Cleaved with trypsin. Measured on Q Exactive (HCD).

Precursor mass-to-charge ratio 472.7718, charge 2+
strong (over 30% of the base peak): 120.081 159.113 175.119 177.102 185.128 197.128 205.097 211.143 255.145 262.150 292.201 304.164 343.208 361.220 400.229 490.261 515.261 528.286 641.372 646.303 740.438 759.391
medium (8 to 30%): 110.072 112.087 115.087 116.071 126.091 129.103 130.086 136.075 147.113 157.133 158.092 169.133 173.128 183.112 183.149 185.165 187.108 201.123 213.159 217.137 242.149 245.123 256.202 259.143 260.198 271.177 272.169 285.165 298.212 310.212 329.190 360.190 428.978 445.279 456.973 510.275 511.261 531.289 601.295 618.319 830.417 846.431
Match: GFVLQAGRP
Match confidence: 99%
Close rivals: none
Explained intensity: 37%
Matched peaks:
641.372 → y6
205.097 → b2
528.286 → y5
177.102 → a2
120.081 → imm F
400.229 → y4
255.145 → y2-NH3
304.164 → b3
740.438 → y7
116.071 → y1
112.087 → imm R-NH3
511.261 → y5-NH3
272.169 → y2
329.190 → y3
285.165 → int AGR